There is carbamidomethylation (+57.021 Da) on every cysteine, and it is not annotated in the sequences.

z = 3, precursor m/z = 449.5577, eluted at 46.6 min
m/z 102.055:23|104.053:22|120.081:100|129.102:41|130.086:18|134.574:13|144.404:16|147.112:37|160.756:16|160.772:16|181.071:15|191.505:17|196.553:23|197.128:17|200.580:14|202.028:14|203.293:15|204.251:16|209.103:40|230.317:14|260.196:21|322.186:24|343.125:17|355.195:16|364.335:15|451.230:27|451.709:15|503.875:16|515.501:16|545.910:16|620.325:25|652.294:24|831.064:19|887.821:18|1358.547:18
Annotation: imm E = 102.055, imm F = 120.081, y1-18 = 129.102, y1-17 = 130.086, y1 = 147.112, b2 = 209.103, y2 = 260.196, b3 = 322.186, b4 = 451.230, y6 = 620.325
Suggested sequence: AHLEFESDSALK
Probability: 99%
PTMs: none; Molecular formula: C59H91N15O21; Monoisotopic mass: 1345.6514 Da; Backbone bonds with an ion: 6 of 11; Neutral mass: 1345.651 Da

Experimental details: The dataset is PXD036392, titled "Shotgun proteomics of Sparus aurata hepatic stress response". Sample source (organism): Sparus aurata. Recorded for this sample: material: liver; trial: hypoxia; time: 48 h. Digest: trypsin. The instrument in this experiment was Q Exactive.